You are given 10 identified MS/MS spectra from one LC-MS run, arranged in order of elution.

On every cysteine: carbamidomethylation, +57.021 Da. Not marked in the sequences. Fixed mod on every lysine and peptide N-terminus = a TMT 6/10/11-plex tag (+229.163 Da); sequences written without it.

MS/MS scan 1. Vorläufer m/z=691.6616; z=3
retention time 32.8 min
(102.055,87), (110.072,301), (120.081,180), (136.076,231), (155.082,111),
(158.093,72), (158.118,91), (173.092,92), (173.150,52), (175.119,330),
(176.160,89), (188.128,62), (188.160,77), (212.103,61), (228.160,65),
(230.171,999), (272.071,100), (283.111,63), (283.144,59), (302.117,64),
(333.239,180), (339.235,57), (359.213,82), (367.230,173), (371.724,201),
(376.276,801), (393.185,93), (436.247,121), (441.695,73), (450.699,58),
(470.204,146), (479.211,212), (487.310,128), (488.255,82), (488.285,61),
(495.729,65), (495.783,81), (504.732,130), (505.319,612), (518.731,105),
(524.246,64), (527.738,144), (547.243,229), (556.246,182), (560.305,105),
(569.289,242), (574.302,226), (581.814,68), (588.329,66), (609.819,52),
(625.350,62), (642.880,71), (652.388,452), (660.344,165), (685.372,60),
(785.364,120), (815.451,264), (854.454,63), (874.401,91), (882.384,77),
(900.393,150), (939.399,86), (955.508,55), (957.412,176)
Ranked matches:
#1 HSDTDDGPGM(ox)YFEK (0.99)
Molecular formula: C84[13C]8H135N19[15N]2O31S; Matched intensity: 68%; Precursor neutral mass: 2071.963 Da
Matched peaks: 102.06 immonium E, 110.07 immonium H, 120.08 immonium F, 136.08 immonium Y, 155.08 internal GP, 212.10 internal GPG, 230.17 whole tag, 302.12 internal PGM(ox), 339.24 a1, 367.23 b1, 376.28 y1, 393.19 b5^2, 436.25 b2-H2O, 441.70 b6-H2O^2, 450.70 b6^2, 470.20 b7-H2O^2, 479.21 b7^2, 487.31 y2-H2O, 505.32 y2, 518.73 b8-H2O^2, 527.74 b8^2, 547.24 b9-H2O^2, 556.25 b9^2, 569.29 b3, 652.39 y3, 785.36 b5, 815.45 y4, 882.38 b6-H2O, 900.39 b6, 939.40 b7-H2O, 955.51 y6-CH4SO, 957.41 b7

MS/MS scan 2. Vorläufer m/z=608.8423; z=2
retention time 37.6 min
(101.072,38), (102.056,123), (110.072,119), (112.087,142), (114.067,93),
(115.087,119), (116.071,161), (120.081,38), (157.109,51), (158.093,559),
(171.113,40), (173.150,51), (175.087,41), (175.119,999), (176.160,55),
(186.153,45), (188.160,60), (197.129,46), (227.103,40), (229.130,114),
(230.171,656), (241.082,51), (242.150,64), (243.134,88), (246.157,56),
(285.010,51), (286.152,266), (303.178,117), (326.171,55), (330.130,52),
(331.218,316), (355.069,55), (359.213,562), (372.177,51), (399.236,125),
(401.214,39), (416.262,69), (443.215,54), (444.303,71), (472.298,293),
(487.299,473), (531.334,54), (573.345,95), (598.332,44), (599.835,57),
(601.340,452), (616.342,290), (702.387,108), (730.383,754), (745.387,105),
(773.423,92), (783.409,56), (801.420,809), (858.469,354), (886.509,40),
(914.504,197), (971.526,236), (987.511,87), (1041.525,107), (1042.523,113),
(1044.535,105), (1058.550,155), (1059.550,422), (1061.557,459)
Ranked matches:
#1 ELEEALGAR (0.99)
Molecular formula: C49[13C]4H90N13[15N]O18; Matched intensity: 77%; Precursor neutral mass: 1215.670 Da
Matched peaks: 102.06 immonium E, 112.09 immonium R-NH3, 157.11 y1-H2O, 158.09 y1-NH3, 171.11 internal LG, 175.12 y1, 229.13 y2-NH3, 230.17 whole tag, 242.15 internal ALG, 243.13 internal LE, 246.16 y2, 286.15 y3-NH3, 303.18 y3, 330.13 internal EEA, 331.22 a1, 359.21 b1, 372.18 internal LEE, 399.24 y4-NH3, 416.26 y4, 443.22 internal LEEA, 444.30 a2, 472.30 b2, 487.30 y5, 573.35 a3, 598.33 y6-H2O, 599.84 prec-H2O^2, 601.34 b3, 616.34 y6, 702.39 a4, 730.38 b4, 745.39 y7, 773.42 a5, 783.41 b5-H2O, 801.42 b5, 858.47 y8, 886.51 a6, 914.50 b6, 971.53 b7

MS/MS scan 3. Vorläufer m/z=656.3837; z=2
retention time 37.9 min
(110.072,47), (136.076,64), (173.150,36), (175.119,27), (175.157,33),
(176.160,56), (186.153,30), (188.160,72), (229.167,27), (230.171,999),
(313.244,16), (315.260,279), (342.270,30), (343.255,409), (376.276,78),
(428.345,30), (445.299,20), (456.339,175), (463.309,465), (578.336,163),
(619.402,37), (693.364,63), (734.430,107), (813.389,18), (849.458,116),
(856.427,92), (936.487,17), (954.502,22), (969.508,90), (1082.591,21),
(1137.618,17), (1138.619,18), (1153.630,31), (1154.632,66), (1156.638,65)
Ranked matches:
#1 IIYDDSK (0.99)
Molecular formula: C54[13C]8H100N10[15N]2O18; Matched intensity: 84%; Precursor neutral mass: 1310.753 Da
Matched peaks: 136.08 immonium Y, 230.17 whole tag, 315.26 a1, 343.26 b1, 376.28 y1, 428.35 a2, 445.30 y2-H2O, 456.34 b2, 463.31 y2, 578.34 y3, 619.40 b3, 693.36 y4, 734.43 b4, 849.46 b5, 856.43 y5, 936.49 b6, 969.51 y6

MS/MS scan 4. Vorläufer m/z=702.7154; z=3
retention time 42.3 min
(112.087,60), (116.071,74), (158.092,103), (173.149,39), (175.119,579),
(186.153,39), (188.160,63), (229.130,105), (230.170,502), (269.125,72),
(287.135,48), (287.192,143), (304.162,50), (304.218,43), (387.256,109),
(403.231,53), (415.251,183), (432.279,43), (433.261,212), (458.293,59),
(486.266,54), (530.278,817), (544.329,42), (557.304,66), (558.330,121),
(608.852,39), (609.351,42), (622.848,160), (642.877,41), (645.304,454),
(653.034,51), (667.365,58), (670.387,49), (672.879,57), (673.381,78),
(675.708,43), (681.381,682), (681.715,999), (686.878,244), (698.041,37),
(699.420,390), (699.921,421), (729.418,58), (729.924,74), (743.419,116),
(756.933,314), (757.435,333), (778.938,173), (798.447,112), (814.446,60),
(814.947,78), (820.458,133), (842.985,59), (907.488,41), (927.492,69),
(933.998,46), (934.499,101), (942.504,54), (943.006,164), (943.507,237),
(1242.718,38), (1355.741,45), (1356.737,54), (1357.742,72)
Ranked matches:
#1 GQDDLKEQLAM(ox)VER (0.99)
Molecular formula: C83[13C]8H154N22[15N]2O30S; Matched intensity: 60%; Precursor neutral mass: 2105.124 Da
Matched peaks: 112.09 immonium R-NH3, 158.09 y1-NH3, 175.12 y1, 230.17 whole tag, 287.14 y2-NH3, 287.19 b1, 304.16 y2, 387.26 a2, 403.23 y3, 415.25 b2, 486.27 y4-CH4SO, 530.28 b3, 557.30 y5-CH4SO, 558.33 b6^2, 622.85 b7^2, 645.30 b4, 670.39 y6-CH4SO, 681.38 prec-CH4SO^3, 681.72 prec-CH4SO^3 isotope, 686.88 b8^2, 743.42 b9^2, 778.94 b10^2, 798.45 y7-CH4SO, 927.49 y8-CH4SO

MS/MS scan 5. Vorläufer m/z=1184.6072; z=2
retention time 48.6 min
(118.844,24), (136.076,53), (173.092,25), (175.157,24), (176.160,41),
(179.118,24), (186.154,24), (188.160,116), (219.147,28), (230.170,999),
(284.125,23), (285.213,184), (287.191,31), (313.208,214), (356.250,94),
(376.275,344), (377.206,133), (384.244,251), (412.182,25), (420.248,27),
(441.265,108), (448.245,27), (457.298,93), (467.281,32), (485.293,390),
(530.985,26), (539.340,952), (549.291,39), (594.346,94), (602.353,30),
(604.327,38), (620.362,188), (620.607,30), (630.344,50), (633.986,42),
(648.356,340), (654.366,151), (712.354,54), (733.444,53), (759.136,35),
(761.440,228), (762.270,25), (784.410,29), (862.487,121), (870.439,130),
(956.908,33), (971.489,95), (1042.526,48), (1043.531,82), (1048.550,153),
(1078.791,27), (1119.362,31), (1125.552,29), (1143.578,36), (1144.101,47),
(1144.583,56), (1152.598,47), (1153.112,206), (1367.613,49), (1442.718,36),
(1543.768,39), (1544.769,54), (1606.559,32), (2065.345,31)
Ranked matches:
#1 M(ox)ATYLTGELTATSEDYK (0.99)
Molecular formula: C98[13C]8H168N20[15N]2O36S; Matched intensity: 67%; Precursor neutral mass: 2367.200 Da
Matched peaks: 136.08 immonium Y, 230.17 whole tag, 376.28 y1, 377.21 b1, 384.24 b2-CH4SO, 420.25 a2, 448.25 b2, 485.29 b3-CH4SO, 539.34 y2, 549.29 b3, 648.36 b4-CH4SO, 654.37 y3, 712.35 b4, 761.44 b5-CH4SO, 862.49 b6-CH4SO, 870.44 y5, 971.49 y6, 1042.53 y7, 1048.55 b8-CH4SO, 1143.58 y8, 1152.60 prec-CH4SO^2, 1442.72 y11, 1543.77 y12, 1544.77 y12 isotope

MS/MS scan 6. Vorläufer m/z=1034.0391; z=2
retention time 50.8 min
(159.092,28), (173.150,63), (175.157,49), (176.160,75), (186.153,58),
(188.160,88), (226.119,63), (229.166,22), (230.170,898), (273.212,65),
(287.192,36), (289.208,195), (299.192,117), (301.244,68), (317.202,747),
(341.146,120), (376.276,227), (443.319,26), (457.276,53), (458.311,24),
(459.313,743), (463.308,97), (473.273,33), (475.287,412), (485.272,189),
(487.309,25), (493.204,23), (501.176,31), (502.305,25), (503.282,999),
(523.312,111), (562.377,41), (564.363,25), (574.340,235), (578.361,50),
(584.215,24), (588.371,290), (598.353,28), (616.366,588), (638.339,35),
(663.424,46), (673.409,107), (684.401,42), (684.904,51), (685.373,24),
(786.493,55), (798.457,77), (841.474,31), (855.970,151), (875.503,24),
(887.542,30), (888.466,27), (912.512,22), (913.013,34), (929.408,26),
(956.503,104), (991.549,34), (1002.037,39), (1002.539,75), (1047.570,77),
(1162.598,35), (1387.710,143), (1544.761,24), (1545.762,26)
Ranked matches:
#1 SWLPQDCTLVDM(ox)K (0.99)
Molecular formula: C85[13C]8H149N19[15N]2O27S2; Matched intensity: 80%; Precursor neutral mass: 2066.064 Da
Matched peaks: 159.09 immonium W, 226.12 internal PQ, 230.17 whole tag, 289.21 a1, 317.20 b1, 341.15 internal PQD, 376.28 y1, 459.31 y2-CH4SO, 475.29 a2, 485.27 b2-H2O, 501.18 internal PQDC, 503.28 b2, 523.31 y2, 574.34 y3-CH4SO, 588.37 a3, 598.35 b3-H2O, 616.37 b3, 638.34 y3, 673.41 y4-CH4SO, 786.49 y5-CH4SO, 841.47 b5, 887.54 y6-CH4SO, 956.50 b6, 1002.04 prec-CH4SO^2, 1002.54 prec-CH4SO^2 isotope, 1047.57 y7-CH4SO, 1162.60 y8-CH4SO, 1387.71 y10-CH4SO, 1544.76 b11, 1545.76 b11 isotope

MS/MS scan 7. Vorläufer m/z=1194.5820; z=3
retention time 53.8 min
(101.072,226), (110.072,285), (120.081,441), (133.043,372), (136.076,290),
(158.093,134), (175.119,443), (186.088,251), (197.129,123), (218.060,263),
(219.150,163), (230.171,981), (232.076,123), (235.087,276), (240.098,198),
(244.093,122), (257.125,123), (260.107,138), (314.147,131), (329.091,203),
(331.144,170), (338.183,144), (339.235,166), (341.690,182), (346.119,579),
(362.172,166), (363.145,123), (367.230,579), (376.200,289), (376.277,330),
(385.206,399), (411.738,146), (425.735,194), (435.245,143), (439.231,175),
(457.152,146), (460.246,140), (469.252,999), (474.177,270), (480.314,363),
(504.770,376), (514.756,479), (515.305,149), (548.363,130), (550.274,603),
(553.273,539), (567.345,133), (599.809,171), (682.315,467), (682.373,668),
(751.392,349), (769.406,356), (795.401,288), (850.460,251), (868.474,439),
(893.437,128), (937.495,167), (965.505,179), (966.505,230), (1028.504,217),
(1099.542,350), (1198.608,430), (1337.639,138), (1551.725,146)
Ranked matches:
#1 HLSDSVCAVCGQQIFVDVNEEGIIENTYR (0.99)
Molecular formula: C150[13C]4H242N41[15N]O52S2; Matched intensity: 77%; Precursor neutral mass: 3580.724 Da
Matched peaks: 101.07 immonium Q, 110.07 immonium H, 120.08 immonium F, 133.04 immonium C(cam), 136.08 immonium Y, 158.09 y1-NH3, 175.12 y1, 186.09 internal GQ, 218.06 internal CG, 230.17 whole tag, 232.08 internal CA, 244.09 internal NE, 257.13 internal QQ, 260.11 internal VC, 314.15 internal GQQ, 331.14 internal VCA, 338.18 y2, 339.24 a1, 341.69 b4^2, 346.12 internal CGQ, 362.17 internal FVD, 367.23 b1, 376.20 b5-H2O^2, 385.21 b5^2, 425.74 b6-H2O^2, 439.23 y3, 474.18 internal CGQQ, 480.31 b2, 514.76 b7^2, 550.27 b8^2, 553.27 y4, 567.35 b3, 599.81 b9^2, 682.32 y5, 682.37 b4, 751.39 b5-H2O, 769.41 b5, 795.40 y6, 850.46 b6-H2O, 868.47 b6, 965.51 y8, 1028.50 b7, 1099.54 b8, 1198.61 b9, 1337.64 y11, 1551.73 y13

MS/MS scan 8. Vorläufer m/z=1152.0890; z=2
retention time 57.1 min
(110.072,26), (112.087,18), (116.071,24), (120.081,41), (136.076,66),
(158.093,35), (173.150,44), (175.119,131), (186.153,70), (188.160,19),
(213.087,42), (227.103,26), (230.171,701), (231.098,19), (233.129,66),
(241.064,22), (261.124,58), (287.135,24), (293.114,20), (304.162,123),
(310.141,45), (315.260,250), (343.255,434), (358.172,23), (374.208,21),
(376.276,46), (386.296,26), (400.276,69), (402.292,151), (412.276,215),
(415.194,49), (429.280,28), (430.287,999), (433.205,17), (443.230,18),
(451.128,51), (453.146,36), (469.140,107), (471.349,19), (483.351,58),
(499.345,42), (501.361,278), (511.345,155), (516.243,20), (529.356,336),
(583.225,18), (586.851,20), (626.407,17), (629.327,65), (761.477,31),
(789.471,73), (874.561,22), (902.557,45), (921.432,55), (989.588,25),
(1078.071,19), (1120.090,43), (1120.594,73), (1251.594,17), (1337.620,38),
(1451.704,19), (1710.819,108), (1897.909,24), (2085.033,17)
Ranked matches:
#1 LSVPYLSVTEYEIM(ox)EER (0.99)
Molecular formula: C100[13C]4H164N21[15N]O34S; Matched intensity: 83%; Precursor neutral mass: 2302.163 Da
Matched peaks: 112.09 immonium R-NH3, 136.08 immonium Y, 158.09 y1-NH3, 175.12 y1, 213.09 internal TE-H2O, 230.17 whole tag, 231.10 internal TE, 233.13 internal PY-CO, 261.12 internal PY, 287.14 y2-NH3, 293.11 internal EY, 304.16 y2, 315.26 a1, 343.26 b1, 374.21 internal PYL, 402.29 a2, 412.28 b2-H2O, 415.19 y3-H2O, 430.29 b2, 433.21 y3, 501.36 a3, 511.35 b3-H2O, 516.24 y4-CH4SO, 529.36 b3, 626.41 b4, 629.33 y5-CH4SO, 761.48 a5, 789.47 b5, 874.56 a6, 902.56 b6, 921.43 y7-CH4SO, 989.59 b7, 1120.09 prec-CH4SO^2, 1120.59 prec-CH4SO^2 isotope, 1337.62 y11-CH4SO, 1710.82 y14-CH4SO

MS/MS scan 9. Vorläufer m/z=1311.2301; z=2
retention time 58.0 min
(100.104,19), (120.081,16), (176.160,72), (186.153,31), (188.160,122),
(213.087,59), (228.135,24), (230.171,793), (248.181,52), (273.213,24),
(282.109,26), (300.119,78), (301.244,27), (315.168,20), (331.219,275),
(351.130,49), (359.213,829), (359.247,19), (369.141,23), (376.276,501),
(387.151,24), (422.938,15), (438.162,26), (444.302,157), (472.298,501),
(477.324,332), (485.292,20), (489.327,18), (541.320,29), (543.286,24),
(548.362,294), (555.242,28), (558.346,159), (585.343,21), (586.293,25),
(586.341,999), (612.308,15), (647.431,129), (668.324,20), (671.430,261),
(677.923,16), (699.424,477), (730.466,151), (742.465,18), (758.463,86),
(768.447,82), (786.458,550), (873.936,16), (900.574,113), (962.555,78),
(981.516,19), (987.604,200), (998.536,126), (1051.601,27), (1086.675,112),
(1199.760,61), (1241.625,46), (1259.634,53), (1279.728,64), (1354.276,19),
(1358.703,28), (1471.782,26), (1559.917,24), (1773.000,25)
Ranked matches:
#1 EINLSPDSSSVIVSGLM(ox)VATK (0.99)
Molecular formula: C108[13C]8H199N25[15N]2O38S; Matched intensity: 89%; Precursor neutral mass: 2620.446 Da
Matched peaks: 213.09 internal PD, 228.14 internal IN, 230.17 whole tag, 282.11 internal SPD-H2O, 300.12 internal SPD, 315.17 internal NLS, 331.22 a1, 359.21 b1, 359.25 y1-NH3, 376.28 y1, 387.15 internal SPDS, 444.30 a2, 472.30 b2, 477.32 y2, 548.36 y3, 558.35 a3, 586.34 b3, 647.43 y4, 671.43 a4, 699.42 b4, 730.47 y5-CH4SO, 758.46 a5, 768.45 b5-H2O, 786.46 b5, 900.57 y7-CH4SO, 981.52 b7-NH3, 987.60 y8-CH4SO, 998.54 b7, 1051.60 y8, 1086.68 y9-CH4SO, 1199.76 y10-CH4SO, 1241.63 b10-H2O, 1259.63 b10, 1358.70 b11, 1471.78 b12, 1559.92 y14-CH4SO

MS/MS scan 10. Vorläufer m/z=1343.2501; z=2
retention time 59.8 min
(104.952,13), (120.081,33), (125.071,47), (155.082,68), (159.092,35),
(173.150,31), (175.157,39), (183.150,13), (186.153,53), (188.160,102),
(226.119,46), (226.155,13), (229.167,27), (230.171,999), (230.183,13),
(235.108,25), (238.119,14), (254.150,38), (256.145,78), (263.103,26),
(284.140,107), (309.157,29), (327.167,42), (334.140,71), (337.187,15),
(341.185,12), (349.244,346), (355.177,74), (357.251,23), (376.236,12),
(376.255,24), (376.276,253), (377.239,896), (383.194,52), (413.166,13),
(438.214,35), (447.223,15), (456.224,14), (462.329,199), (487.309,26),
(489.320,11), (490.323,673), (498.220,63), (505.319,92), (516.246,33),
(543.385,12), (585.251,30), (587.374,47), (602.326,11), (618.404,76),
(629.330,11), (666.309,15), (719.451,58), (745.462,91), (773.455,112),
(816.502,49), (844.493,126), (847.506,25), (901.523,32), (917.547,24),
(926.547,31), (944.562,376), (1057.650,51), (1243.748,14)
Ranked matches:
#1 FLPWATPGVEDSVLPQTLEK (0.99)
Molecular formula: C120[13C]8H199N25[15N]2O35; Matched intensity: 87%; Precursor neutral mass: 2684.486 Da
Matched peaks: 120.08 immonium F, 155.08 internal PG, 159.09 immonium W, 226.12 internal PQ, 230.17 whole tag, 254.15 internal PGV, 256.15 internal PW-CO, 284.14 internal PW, 309.16 internal PQT-H2O, 327.17 internal PQT, 349.24 a1, 355.18 internal PWA, 376.28 y1, 377.24 b1, 383.19 internal PGVE, 456.22 internal PWAT, 462.33 a2, 487.31 y2-H2O, 490.32 b2, 498.22 internal PGVED, 505.32 y2, 585.25 internal PGVEDS, 587.37 b3, 618.40 y3, 719.45 y4, 745.46 a4, 773.46 b4, 816.50 a5, 844.49 b5, 847.51 y5, 926.55 y6-H2O, 944.56 y6, 1057.65 y7, 1243.75 y9

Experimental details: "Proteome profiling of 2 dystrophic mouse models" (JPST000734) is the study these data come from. Derived from Mus musculus. The sample: strain: C57BL/6 background; material: tibialis anterior muscle; health: mixed: healthy and Duchenne muscular dystrophy models; multiplexed genotypes: wild type, mdx, mdx52 (3 mice each); fraction: IEF fraction 29. The digest was prepared with trypsin. Instrument: Q Exactive; fragmentation: HCD.